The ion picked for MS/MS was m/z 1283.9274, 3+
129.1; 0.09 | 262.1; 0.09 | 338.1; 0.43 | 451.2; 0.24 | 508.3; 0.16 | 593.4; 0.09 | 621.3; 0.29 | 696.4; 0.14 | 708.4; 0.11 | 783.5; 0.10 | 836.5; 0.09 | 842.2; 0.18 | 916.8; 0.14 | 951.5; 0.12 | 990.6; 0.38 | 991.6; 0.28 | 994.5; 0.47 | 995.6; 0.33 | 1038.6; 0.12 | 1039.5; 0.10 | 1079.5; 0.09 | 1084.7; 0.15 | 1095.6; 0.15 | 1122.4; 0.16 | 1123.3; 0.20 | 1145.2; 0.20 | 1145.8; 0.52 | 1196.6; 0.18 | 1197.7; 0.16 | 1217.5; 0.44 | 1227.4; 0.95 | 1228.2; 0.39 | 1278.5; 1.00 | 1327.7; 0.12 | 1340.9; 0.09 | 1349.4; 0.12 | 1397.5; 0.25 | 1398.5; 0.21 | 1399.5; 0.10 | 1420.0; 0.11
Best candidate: AEHLGLSGADSDEDPAKSASGGDLNGCVTTPNSPSLHSR, 99%
PTMs: none
Chemical formula: C156H249N49O63S
Calculated mass: 3848.7508 Da
Precursor mass error: +2.5 ppm
Backbone bonds with an ion: 17 of 38
Protein's organism: Mus musculus
Residues whose order the peaks leave open: A1-H3, G8-A9, E13-D14, P15-K17, S18-D23, L24-V28, P31-S33, P34-H37, S38-R39
Annotated peaks:
| m/z | ion |
|---|---|
| 262.1 | y2 |
| 338.1 | b3 |
| 451.2 | b4 |
| 508.3 | b5 |
| 593.4 | a6 |
| 621.3 | b6 |
| 696.4 | y6 |
| 708.4 | b7 |
| 783.5 | y7 or b16²⁺ |
| 836.5 | b9 |
| 842.2 | y16²⁺ |
| 951.5 | b10 |
| 994.5 | y9 |
| 995.6 | y9+i |
| 1038.6 | b11 |
| 1079.5 | y22²⁺ |
| 1084.7 | b23²⁺ or b34³⁺ |
| 1095.6 | y10 |
| 1196.6 | y11 |
| 1197.7 | y11+i |
| 1217.5 | y37³⁺ or b26-H2O²⁺ |
| 1227.4 | y25²⁺ |
| 1327.7 | b28²⁺ |
| 1349.4 | y27²⁺ |
| 1397.5 | b14 |
| 1398.5 | b14+i |

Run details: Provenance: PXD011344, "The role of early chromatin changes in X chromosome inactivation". Taxon: Mus musculus. Experimental condition: strain: TX1072 female embryonic stem cell line or derived clone; material: embryonic stem cell nuclear extract; extract: anti-FLAG immunoprecipitation, on-bead digest. Proteins were digested with trypsin. Spectra were acquired by HCD fragmentation; the instrument was Orbitrap Fusion. Fragments were measured at unit resolution, so match them within 0.5 m/z.